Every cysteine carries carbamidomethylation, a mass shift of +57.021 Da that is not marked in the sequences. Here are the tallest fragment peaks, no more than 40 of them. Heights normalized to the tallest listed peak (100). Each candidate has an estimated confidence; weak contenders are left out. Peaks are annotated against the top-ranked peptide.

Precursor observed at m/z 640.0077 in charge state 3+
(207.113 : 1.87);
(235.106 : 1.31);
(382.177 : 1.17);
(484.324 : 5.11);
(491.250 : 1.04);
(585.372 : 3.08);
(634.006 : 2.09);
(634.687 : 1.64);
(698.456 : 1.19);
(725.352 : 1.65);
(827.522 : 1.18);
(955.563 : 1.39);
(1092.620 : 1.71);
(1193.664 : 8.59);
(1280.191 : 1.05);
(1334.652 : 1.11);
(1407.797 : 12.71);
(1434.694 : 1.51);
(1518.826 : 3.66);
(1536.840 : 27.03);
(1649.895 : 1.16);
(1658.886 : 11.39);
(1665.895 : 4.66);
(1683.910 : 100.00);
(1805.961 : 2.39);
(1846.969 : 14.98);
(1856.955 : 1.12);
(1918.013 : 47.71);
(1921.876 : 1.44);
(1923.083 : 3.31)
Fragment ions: {"484.32": "y4", "585.37": "y5 +T", "698.46": "y6 +L", "955.56": "y8 +EQ", "1092.62": "y9 +H", "1193.66": "y10 +T", "1407.80": "y11 +K[hydroxyisobutyryl]", "1536.84": "y12 +E", "1683.91": "y13 +F", "1846.97": "y14 +Y", "235.11": "b2 +AY", "382.18": "b3 +F", "725.35": "b5 +EK[hydroxyisobutyryl]", "1434.69": "b11", "1518.83": "y12-H2O", "1665.90": "y13-H2O", "207.11": "a2", "634.01": "prec-H2O+++", "1918.01": "prec", "491.25": "internal FEK[hydroxyisobutyryl]"}
Leading candidate: AYFEK[hydroxyisobutyryl]THEQLTPLVR - 90%
Elemental formula: C88H136N22O26; Precursor mass error: +0.9 ppm; Bonds covered: 10 of 14; Species: Mus musculus; Observed mass: 1917.001 Da

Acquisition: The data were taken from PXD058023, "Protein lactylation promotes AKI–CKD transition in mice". The sample originates from Mus musculus. Recorded for this sample: material: kidney. Protein digestion was performed with trypsin. Acquisition instrument: timsTOF Pro. Peaks come from MaxQuant's processed lists, in which most multiply charged fragments are given as 1+.